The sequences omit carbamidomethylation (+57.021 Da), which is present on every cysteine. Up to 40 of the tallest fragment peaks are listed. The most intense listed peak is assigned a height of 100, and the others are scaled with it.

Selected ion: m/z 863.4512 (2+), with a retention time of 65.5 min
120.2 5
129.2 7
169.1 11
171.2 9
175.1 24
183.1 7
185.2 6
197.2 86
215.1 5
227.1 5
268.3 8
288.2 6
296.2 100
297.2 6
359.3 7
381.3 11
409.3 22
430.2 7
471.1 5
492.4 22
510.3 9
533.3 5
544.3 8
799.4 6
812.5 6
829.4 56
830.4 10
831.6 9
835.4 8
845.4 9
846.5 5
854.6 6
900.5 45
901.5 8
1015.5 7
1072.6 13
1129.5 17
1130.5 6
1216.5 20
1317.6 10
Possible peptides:
- (+26.02)-IGVLTSGGDAPGMNAAIR 0.85
- anything else 0.15
Calculated monoisotopic mass: 1724.8880 Da
Share of listed intensity explained: 84%
Bonds covered: 14 of 17
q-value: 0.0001
Annotation: y1 = 175.1, y2 = 288.2, y3 = 359.3, y4 = 430.2, y5 = 544.3, y8 = 829.4, y9 = 900.5, y10 = 1015.5, y11 = 1072.6, y12 = 1129.5, y13 = 1216.5, y14 = 1317.6, b2 = 197.2, b3 = 296.2, b4 = 409.3, b5 = 510.3, y8-17 = 812.5, b5-18 = 492.4, a2 = 169.1, a3 = 268.3, a4 = 381.3, parent-18^2+ = 854.6, y8 iso1 = 830.4, y9 iso1 = 901.5, y12 iso1 = 1130.5

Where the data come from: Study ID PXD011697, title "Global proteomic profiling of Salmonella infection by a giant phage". The protease here was trypsin. The experiment used Orbitrap Fusion Lumos as its mass spectrometer. The fragment scans are low resolution (about ±0.5 m/z).